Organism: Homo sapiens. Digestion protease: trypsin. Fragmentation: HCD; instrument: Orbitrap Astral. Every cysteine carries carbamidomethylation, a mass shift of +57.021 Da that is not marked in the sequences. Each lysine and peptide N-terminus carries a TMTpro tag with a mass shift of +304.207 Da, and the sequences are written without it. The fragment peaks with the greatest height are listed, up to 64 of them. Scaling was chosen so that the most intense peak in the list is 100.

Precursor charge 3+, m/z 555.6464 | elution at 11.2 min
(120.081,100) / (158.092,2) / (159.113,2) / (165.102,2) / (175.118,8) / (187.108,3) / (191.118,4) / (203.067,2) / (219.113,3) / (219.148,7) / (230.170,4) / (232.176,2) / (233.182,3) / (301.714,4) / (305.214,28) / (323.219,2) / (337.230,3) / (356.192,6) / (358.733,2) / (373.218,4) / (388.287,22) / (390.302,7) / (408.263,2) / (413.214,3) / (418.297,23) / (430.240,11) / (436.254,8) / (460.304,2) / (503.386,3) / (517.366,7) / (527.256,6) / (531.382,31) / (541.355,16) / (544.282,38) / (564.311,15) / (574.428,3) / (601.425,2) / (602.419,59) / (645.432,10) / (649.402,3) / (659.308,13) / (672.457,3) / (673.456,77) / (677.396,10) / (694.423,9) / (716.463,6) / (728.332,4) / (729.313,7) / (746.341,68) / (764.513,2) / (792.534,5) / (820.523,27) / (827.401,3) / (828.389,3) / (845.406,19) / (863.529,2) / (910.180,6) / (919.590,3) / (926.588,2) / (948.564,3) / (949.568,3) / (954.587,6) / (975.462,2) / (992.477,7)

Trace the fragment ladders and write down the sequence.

Precursor m/z 555.6464, charge 3+, neutral mass 1663.917 Da.

y ions in order from the C-terminus, measured from water plus a proton (19.018):
y1 175.118: +156.100 = R
y3 373.218: +198.100 = a gap (could be P + T, in either order)
y4 430.240: +57.022 = G
y5 544.282: +114.042 = N
y6 659.308: +115.026 = D
y7 746.341: +87.033 = S
y8 845.406: +99.065 = V
y9 992.477: +147.071 = F
Spacing between the final y ion and MH+: 672.45 = residues left unassigned

Beginning at a proton (1.007), read the b ions from the N-terminus:
b1 418.297: +417.290 = L/I with the terminal +304.21
b2 531.382: +113.085 = L/I
b3 602.419: +71.037 = A
b4 673.456: +71.037 = A
b5 820.523: +147.067 = F
b6 919.590: +99.067 = V

So far the sequence reads LLAAFVSDNG[198.100 Da]R, with masses in place of the unread parts. Read L as L or I.

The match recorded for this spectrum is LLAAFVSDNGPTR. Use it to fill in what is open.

- PT: calculated 198.100, observed 198.100
The peptide's calculated mass is 1663.922 Da.

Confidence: high
Annotated peaks: 120.081 immonium F | 158.092 y1-NH3 | 159.113 VS-CO internal | 175.118 y1 | 187.108 VS internal | 191.118 AF-CO internal | 203.067 SD internal | 219.113 AF internal | 305.214 intact tag | 356.192 y3-NH3 | 373.218 y3 | 390.302 a1 | 413.214 y4-NH3 | 418.297 b1 | 430.240 y4 | 503.386 a2 | 527.256 y5-NH3 | 531.382 b2 | 544.282 y5 | 574.428 a3 | 602.419 b3 | 659.308 y6 | 673.456 b4 | 728.332 y7-H2O | 729.313 y7-NH3 | 746.341 y7 | 792.534 a5 | 820.523 b5 | 827.401 y8-H2O | 828.389 y8-NH3 | 845.406 y8 | 919.590 b6 | 992.477 y9